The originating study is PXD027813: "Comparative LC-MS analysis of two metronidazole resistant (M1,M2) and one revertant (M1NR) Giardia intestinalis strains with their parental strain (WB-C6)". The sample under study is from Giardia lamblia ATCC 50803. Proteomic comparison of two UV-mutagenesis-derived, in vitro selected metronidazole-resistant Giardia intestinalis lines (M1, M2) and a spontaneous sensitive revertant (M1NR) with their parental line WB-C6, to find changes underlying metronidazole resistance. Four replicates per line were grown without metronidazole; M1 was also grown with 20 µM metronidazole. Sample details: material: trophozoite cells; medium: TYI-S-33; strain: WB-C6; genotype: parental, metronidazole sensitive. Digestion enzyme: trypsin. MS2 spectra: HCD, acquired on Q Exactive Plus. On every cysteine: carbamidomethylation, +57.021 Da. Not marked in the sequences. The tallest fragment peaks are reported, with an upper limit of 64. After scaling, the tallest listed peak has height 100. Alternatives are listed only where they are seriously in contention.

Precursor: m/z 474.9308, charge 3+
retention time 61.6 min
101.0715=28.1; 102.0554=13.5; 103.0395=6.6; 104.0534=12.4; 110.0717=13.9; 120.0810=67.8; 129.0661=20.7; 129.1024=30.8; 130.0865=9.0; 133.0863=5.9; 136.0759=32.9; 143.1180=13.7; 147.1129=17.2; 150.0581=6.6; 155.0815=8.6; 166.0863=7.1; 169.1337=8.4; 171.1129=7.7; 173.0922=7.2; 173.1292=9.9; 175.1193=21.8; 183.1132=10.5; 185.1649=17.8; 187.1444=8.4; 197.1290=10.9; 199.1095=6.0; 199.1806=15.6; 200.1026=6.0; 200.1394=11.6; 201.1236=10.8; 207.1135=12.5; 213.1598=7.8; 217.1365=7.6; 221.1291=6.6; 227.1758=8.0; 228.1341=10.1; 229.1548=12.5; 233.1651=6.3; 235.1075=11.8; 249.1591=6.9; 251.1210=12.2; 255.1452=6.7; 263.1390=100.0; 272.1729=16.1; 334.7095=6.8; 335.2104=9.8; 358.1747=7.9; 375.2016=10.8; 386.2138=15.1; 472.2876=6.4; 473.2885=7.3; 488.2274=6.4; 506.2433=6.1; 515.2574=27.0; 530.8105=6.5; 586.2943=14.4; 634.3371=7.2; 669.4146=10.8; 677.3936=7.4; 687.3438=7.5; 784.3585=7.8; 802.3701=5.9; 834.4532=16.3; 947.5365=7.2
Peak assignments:
  147.1129 y1 +K
  634.3371 y5
  834.4532 y7 +SL
  947.5365 y8 +L
  530.8105 y9++ +L
  129.0661 b2 +GA
  200.1026 b3 +A
  129.1024 y1-H2O
  130.0865 y1-NH3
  101.0715 a2
  136.0759 immonium Y
What it could be:
#1 GAAYLLSLACQKK (confidence 99%)
Mods: only the fixed ones
Calculated mass: 1421.7701 Da
Explained intensity: 21%
Backbone bonds with an ion: 7 of 12
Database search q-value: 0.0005
Order not shown by the fragments: G1-A2, S7-L8, A9-K12